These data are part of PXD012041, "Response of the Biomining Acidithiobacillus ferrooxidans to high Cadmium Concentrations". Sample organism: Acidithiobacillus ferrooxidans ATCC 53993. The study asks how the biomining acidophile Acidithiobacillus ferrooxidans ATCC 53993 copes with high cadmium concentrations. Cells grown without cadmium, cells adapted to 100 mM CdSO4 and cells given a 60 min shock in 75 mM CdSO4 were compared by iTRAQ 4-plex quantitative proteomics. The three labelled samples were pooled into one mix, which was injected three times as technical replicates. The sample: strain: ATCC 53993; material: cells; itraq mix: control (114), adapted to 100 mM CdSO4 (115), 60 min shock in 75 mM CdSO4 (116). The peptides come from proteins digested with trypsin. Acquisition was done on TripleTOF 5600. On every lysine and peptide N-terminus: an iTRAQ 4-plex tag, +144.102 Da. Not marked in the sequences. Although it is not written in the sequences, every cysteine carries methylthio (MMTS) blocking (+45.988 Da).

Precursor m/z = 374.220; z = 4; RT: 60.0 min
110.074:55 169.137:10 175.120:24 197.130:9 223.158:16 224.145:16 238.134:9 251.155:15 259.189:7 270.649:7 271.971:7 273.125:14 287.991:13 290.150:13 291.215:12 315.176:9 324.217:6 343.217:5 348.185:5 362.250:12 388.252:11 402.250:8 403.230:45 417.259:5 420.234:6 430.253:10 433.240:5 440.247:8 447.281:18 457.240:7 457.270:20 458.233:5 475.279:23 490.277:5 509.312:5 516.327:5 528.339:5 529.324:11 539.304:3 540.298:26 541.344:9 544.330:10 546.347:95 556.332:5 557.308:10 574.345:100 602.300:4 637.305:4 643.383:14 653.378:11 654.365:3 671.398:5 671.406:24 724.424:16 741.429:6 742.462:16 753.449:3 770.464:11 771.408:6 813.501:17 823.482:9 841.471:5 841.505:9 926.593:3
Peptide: RSSVPVALHLDR
Confidence: 99%
Also possible: nothing close
Mods: only the fixed ones; Molecular formula: C62[13C]3H112N21[15N]O18; Explained intensity: 58%; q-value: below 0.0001; Protein's organism: Acidithiobacillus ferrooxidans; Observed mass: 1492.851 Da; Residues whose order the peaks leave open: R1-S3
Annotation: 110.074 [immonium H], 175.120 [y1], 197.130 [VP internal], 270.649 [y4^2+], 290.150 [y2], 402.250 [b10^3+], 403.230 [y3], 447.281 [a3], 457.270 [b3-H2O], 475.279 [b3], 540.298 [y4], 546.347 [a4], 556.332 [b4-H2O], 574.345 [b4], 653.378 [y5], 654.365 [b5-NH3], 671.398 [b5], 724.424 [y6], 753.449 [b6-NH3], 770.464 [b6], 823.482 [y7], 841.505 [b7]